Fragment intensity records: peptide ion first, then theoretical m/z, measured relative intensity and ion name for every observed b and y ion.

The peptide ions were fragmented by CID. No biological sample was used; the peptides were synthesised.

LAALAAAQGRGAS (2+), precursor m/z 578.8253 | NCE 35
177.09 1 y2
185.13 2 b2
234.11 1 y3
256.17 6 b3
288.15 1 y6++
359.19 1 y8++
369.25 5 b4
390.21 3 y4
440.29 9 b5
447.23 20 y5
451.25 1 y10++
462.27 8 b10++
486.76 4 y11++
490.79 46 b11++
511.32 15 b6
522.28 1 y12++
526.30 100 b12++
582.36 1 b7
646.33 19 y7
710.42 14 b8
717.36 21 y8
767.44 3 b9
788.40 16 y9
901.48 3 y10
923.54 12 b10
972.52 3 y11
980.56 4 b11
1043.56 1 y12
1051.60 1 b12

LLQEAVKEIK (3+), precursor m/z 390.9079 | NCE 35
147.11 1 y1
195.12 1 y3++
227.18 12 b2
259.17 1 y4++
260.20 9 y2
308.71 1 y5++
344.22 2 y6++
355.23 1 b3
408.74 3 y7++
456.26 6 b8++
472.77 100 y8++
484.28 1 b4
517.33 1 y4
529.32 50 y9++
555.31 1 b5
616.40 1 y5
654.38 1 b6
687.44 1 y6
782.48 1 b7
816.48 1 y7
911.52 1 b8
944.54 1 y8

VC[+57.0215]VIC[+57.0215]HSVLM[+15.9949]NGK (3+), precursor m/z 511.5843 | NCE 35
147.11 1 y1
204.13 1 y2
233.11 1 y4++
260.11 12 b2
289.65 1 y5++
318.18 1 y3
339.19 1 y6++
359.17 3 b3
385.18 2 b6++
428.69 3 b7++
451.23 2 y8++
465.21 2 y4
472.26 12 b4
531.25 7 y9++
534.77 1 b9++
578.30 8 y5
587.79 24 y10++
608.29 1 b10++
632.29 1 b5
637.32 100 y11++
665.31 1 b11++
677.37 2 y6
717.34 31 y12++
764.40 3 y7
769.35 1 b6
856.38 1 b7
901.46 1 y8
955.45 1 b8
1061.49 1 y9
1068.53 1 b9
1174.57 1 y10
1273.64 1 y11

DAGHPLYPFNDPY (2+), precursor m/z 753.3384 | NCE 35
244.09 1 b3
279.13 46 y2
296.15 1 b6++
381.15 10 b4
394.16 12 y3
426.21 1 b8++
478.20 1 b5
508.20 6 y4
556.76 1 b10++
591.29 37 b6
614.28 5 b11++
655.27 3 y5
660.31 11 y11++
662.80 28 b12++
695.82 5 y12++
851.40 5 b8
915.39 35 y7
998.47 14 b9
1028.47 14 y8
1112.52 27 b10
1125.53 6 y9
1227.54 100 b11
1319.61 1 y11

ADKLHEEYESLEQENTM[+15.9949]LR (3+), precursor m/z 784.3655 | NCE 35
268.65 1 y4++
283.16 1 b5++
288.20 9 y2
315.17 1 b3
347.68 1 b6++
390.19 1 y6++
412.20 1 b7++
428.25 4 b4
435.24 9 y3
454.22 8 y7++
493.73 3 b8++
518.74 4 y8++
536.29 21 y4
558.25 17 b9++
565.31 13 b5
575.28 4 y9++
601.77 16 b10++
618.80 4 y10++
650.33 54 y5
658.31 34 b11++
683.32 3 y11++
694.35 11 b6
722.83 100 b12++
764.85 9 y12++
779.37 3 y6
823.39 9 b7
829.37 3 y13++
851.38 66 b14++
893.89 3 y14++
907.43 60 y7
908.41 50 b15++
958.93 14 b16++
962.42 5 y15++
986.46 9 b8
1032.45 19 b17++
1036.47 38 y8
1088.99 22 b18++
1115.50 15 b9
1140.53 1 y18++
1149.56 4 y9
1202.53 8 b10
1236.59 6 y10
1315.62 11 b11
1365.63 1 y11
1444.66 9 b12
1528.69 1 y12
1572.72 1 b13
1701.76 1 b14
1786.78 1 y14

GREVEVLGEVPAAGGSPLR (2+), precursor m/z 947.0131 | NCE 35
288.20 2 y2
343.17 2 b3
385.26 4 y3
413.23 1 y9++
442.24 2 b4
472.29 6 y4
485.25 2 b9++
527.29 1 y11++
529.31 4 y5
555.80 4 y12++
571.28 13 b5
583.31 1 b11++
586.33 4 y6
612.34 3 y13++
654.35 1 b13++
657.37 5 y7
670.35 5 b6
711.37 4 b15++
726.40 4 y15++
728.40 4 y8
783.44 12 b7
803.42 8 b17++
825.46 36 y9
840.45 12 y17++
840.46 12 b8
918.50 45 y18++
924.53 100 y10
969.50 38 b9
1053.57 6 y11
1068.57 26 b10
1110.59 31 y12
1223.67 24 y13
1236.66 3 b12
1307.70 7 b13
1322.74 27 y14
1364.72 2 b14
1421.74 5 b15
1451.79 5 y15
1508.77 8 b16
1550.85 6 y16
1679.90 7 y17
1718.91 12 b18

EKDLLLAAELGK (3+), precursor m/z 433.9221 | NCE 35
147.11 2 y1
159.11 1 y3++
187.09 1 b3++
204.13 5 y2
223.63 1 y4++
258.14 1 b2
259.15 8 y5++
294.67 46 y6++
300.17 8 b5++
317.22 8 y3
351.21 60 y7++
356.72 26 b6++
373.17 1 b3
392.23 20 b7++
407.76 1 y8++
427.75 1 b8++
446.26 22 y4
464.30 1 y9++
486.26 1 b4
492.27 5 b9++
517.30 68 y5
521.81 1 y10++
548.82 2 b10++
577.33 2 b11++
588.34 100 y6
599.34 23 b5
701.42 22 y7
712.42 13 b6
783.46 2 b7
814.50 1 y8
854.50 1 b8
927.59 1 y9
983.54 1 b9
1042.61 1 y10
1096.62 1 b10

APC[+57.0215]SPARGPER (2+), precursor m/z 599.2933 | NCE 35
169.10 1 b2
175.12 16 y1
304.16 1 y2
329.13 14 b3
343.19 1 y6++
391.72 10 y7++
399.19 2 b8++
401.21 11 y3
416.16 13 b4
435.23 28 y8++
458.24 63 y4
512.24 6 b10++
513.21 1 b5
515.25 39 y9++
563.77 30 y10++
584.25 35 b6
614.34 2 y5
685.37 1 y6
740.35 37 b7
782.43 9 y7
797.37 7 b8
869.46 7 y8
894.43 2 b9
1023.47 100 b10
1029.49 2 y9

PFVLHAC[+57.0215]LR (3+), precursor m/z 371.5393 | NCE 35
175.12 3 y1
224.62 1 y3++
245.13 12 b2
260.14 8 y4++
288.20 5 y2
297.67 49 b5++
328.67 37 y5++
333.19 8 b6++
344.20 13 b3
385.21 23 y6++
413.21 2 b7++
434.74 63 y7++
448.23 19 y3
457.28 14 b4
508.28 100 y8++
519.27 55 y4
594.34 4 b5
656.33 10 y5
665.38 1 b6
769.41 4 y6
825.41 1 b7

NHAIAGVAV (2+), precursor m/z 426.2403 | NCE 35
118.09 1 y1
189.12 40 y2
252.11 1 b2
254.14 1 b5++
288.19 1 y3
323.15 1 b3
332.18 7 b7++
345.21 3 y4
367.70 100 b8++
416.25 9 y5
436.23 8 b4
507.27 3 b5
529.33 1 y6
564.29 3 b6
600.37 1 y7
663.36 92 b7
734.39 51 b8
737.43 1 y8